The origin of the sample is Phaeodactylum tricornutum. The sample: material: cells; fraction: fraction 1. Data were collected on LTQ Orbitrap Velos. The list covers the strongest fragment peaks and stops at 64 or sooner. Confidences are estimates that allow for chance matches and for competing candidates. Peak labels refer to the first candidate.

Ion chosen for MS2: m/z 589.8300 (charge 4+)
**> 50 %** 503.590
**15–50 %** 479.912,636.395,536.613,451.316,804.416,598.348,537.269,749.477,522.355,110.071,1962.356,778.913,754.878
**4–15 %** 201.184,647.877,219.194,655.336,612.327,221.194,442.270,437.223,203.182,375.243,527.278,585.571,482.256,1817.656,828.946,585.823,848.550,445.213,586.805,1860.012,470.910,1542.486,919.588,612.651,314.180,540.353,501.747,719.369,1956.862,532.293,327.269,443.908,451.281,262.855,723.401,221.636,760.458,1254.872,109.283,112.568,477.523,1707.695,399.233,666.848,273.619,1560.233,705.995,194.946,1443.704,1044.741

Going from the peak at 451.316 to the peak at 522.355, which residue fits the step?
The distance between the peaks is 71.039, which fits the residue mass of alanine (A), 71.037.

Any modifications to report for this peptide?
Yes, namely an iTRAQ 8-plex tag on the N-terminus, oxidation on M5 and an iTRAQ 8-plex tag on K17.

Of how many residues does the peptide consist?
The peptide has 17 residues.

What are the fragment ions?
H immonium at 110.071 | b1++ at 221.636 | b4++ at 314.180 | y4++ at 375.243 | b10+++ at 437.223 | b1+ at 442.270 | b6++ at 445.213 | y1+ at 451.316 | b11+++ at 479.912 | b7++ at 501.747 | b12+++ at 503.590 | y2+ at 522.355 | b13+++ at 536.613 | b8++ at 537.269 | precursor-NH3++++ at 585.571 | precursor-NH3++++ 13C at 585.823 | b9++ at 586.805 | b15+++ at 612.327 | b15+++ 13C at 612.651 | y3+ at 636.395 | b10++ at 655.336 | b11++ at 719.369 | y4+ at 749.477 | b12++ at 754.878 | b13++ at 804.416 | y5+ at 848.550 | y6+ at 919.588

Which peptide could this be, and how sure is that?
1. (itraq8)-HAGGM(ox)DLAVHQAVINAK(itraq8) | 99%

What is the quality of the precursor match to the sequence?
From the calculated m/z, 589.8308, an error of -1.4 ppm follows.